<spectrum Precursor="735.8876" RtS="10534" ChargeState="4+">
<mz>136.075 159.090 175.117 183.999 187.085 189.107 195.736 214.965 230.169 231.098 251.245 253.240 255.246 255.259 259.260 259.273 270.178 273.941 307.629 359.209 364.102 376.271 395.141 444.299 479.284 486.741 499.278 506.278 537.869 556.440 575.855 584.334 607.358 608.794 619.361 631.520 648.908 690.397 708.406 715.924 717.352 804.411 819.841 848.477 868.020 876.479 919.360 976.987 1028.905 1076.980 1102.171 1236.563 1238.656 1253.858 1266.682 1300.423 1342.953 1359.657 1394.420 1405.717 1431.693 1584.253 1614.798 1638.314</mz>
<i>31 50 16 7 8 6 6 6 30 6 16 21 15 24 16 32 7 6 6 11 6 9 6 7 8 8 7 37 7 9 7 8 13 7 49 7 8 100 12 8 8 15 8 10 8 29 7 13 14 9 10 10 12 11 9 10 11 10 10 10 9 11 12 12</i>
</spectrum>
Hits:
1. (+229.16)-EFLAWLYNDSPVK(+229.16)DTVVTNDR, probable, 90%
Modified residues: a TMT 6/10/11-plex tag on the N-terminus and a TMT 6/10/11-plex tag on K13
Elemental formula: C128[13C]8H208N30[15N]2O40
Monoisotopic mass: 2939.5435 Da
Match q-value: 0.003
Precursor neutral mass: 2939.521 Da
Fragment assignments:
136.075  imm. Y
159.090  imm. W
175.117  y(1)
230.169  cleaved tag
359.209  b(1)
506.278  b(2)
619.361  b(3)
690.397  b(4)
804.411  y(7)
848.477  a(5)
876.479  b(5)
1266.682  b(8)

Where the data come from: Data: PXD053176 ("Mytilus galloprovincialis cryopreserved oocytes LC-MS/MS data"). Organism(s): Mytilus galloprovincialis. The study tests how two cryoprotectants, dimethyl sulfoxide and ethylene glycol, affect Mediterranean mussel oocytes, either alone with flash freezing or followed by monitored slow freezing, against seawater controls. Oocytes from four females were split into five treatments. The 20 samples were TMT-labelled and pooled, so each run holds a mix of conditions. Proteolysis was carried out with trypsin. Analysis was carried out on LTQ Orbitrap Elite.